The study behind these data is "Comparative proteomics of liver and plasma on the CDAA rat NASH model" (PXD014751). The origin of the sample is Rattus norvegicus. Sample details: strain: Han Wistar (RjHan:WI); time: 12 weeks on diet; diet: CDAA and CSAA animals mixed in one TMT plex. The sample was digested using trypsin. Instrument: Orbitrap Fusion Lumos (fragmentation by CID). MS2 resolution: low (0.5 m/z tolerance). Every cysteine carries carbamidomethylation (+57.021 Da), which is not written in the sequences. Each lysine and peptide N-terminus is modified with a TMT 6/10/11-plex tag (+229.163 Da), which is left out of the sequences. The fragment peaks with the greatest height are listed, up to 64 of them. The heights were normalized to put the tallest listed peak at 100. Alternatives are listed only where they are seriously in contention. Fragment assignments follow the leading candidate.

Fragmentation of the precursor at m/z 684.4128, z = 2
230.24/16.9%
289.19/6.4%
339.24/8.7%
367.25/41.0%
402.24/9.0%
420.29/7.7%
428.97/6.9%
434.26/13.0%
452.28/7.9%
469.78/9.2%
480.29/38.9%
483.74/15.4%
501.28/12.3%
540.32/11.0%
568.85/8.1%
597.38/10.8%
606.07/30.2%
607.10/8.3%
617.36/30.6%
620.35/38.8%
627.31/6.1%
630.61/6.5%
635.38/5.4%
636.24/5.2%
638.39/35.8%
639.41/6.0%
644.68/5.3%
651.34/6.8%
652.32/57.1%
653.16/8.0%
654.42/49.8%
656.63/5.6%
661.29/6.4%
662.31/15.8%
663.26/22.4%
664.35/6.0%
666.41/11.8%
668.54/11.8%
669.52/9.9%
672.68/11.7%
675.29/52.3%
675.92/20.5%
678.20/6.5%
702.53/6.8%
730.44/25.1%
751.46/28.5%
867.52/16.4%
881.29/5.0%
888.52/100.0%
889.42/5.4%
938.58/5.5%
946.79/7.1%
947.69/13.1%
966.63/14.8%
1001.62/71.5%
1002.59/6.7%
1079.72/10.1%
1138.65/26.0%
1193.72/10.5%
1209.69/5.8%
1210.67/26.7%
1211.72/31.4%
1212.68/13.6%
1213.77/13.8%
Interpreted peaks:
ion	m/z
y3	289.19
a1	339.24
b1	367.25
y4	402.24
b5^2	434.26
a2	452.28
b2	480.29
y5	501.28
b7^2	540.32
b8^2	568.85
b9^2	597.38
b3	617.36
y6	638.39
y6 M+1	639.41
prec-18^2	675.29
a4	702.53
b4	730.44
y7	751.46
b5	867.52
y8	888.52
y8 M+1	889.42
a6	938.58
b6	966.63
y9	1001.62
y9 M+1	1002.59
b7	1079.72
b9	1193.72
Top hit: HLHIHVLGGR, 50%; else HIHLHVLGGR, 50%
The sequence fits with Ile and with Leu.
Precursor neutral mass: 1366.811 Da